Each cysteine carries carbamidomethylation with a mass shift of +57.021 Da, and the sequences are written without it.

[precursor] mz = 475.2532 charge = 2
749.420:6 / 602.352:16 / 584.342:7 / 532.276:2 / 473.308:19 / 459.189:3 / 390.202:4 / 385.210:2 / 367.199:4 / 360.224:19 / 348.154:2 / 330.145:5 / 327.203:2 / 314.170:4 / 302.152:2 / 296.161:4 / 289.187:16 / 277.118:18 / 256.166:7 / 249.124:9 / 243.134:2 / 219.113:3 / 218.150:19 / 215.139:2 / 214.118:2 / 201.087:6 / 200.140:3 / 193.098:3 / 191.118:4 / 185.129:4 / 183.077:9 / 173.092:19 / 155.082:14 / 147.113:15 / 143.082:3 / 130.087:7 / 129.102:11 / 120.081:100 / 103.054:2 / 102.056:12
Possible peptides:
  EAFELAAAK (confidence 99%)
Modifications: none; Formula: C43H68N10O14; Calculated mass: 948.4916 Da; Share of listed intensity explained: 93%; Measured neutral mass: 948.492 Da
Assignments: a1 102.056, immonium F 120.081, y1-H2O 129.102, y1-NH3 130.087, int AA 143.082, y1 147.113, a2 173.092, b2-H2O 183.077, int LA 185.129, int AF-CO 191.118, y2-H2O 200.140, b2 201.087, int AAA 214.118, int EL-CO 215.139, y2 218.150, int AF 219.113, int EL 243.134, int FE-CO 249.124, int LAA 256.166, int FE 277.118, y3 289.187, int ELA-H2O 296.161, int ELA 314.170, int LAAA 327.203, b3-H2O 330.145, b3 348.154, y4 360.224, int ELAA 385.210, int FEL 390.202, b4-H2O 459.189, y5 473.308, y6-H2O 584.342, y6 602.352, y7 749.420

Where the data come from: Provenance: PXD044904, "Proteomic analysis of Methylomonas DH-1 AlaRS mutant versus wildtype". The sample comes from Methylomonas sp. Recorded for this sample: strain: DH-1; material: cells; medium: nitrate mineral salts medium with 20% methane. The digesting enzyme was trypsin. Tandem mass spectra were obtained on Q Exactive Plus by means of HCD fragmentation.